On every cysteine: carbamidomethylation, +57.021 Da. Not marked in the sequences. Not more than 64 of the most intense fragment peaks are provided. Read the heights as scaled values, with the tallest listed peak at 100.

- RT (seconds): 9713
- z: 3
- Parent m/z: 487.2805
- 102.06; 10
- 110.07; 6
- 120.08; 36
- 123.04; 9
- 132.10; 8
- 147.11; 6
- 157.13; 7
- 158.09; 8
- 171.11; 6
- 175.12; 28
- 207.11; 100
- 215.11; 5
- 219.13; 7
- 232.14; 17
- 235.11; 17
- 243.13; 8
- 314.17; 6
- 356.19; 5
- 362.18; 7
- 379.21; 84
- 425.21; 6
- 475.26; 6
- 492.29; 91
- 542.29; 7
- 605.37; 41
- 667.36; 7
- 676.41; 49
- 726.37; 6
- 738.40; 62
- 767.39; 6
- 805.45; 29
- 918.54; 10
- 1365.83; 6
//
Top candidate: LGANSVLEALLFGR
Chance of being right: 99%
Calculated mass: 1458.8195 Da
Matched intensity: 66%
Bonds covered: 10 of 13
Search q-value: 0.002
Order not fixed by the main ion series: L1-G2, A3-N4, S5-V6
Ion assignments: y1 (175.12), y2 (232.14), y3 (379.21), y4 (492.29), y5 (605.37), y6 (676.41), y7 (805.45), y8 (918.54), b2 (171.11), b4 (356.19), b6 (542.29), y1-17 (158.09), y2-17 (215.11), y3-17 (362.18), y4-17 (475.26), b5-18 (425.21), b8-17 (767.39), int. LE (243.13), int. LEA (314.17), imm. E (102.06), imm. F (120.08)

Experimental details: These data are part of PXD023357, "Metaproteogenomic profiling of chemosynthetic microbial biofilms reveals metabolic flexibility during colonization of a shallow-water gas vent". Sample conditions: organism: microbial mat metagenome (Epsilon- and Gammaproteobacteria); material: filamentous microbial biofilm; setting: shallow-water marine gas vent, about 3 m depth; extract: total protein, Laemmli buffer and urea, in-gel trypsin digest; method: label-free nanoLC-MS/MS, C18, Q Exactive HF, data-dependent acquisition. Protease for the digest: trypsin.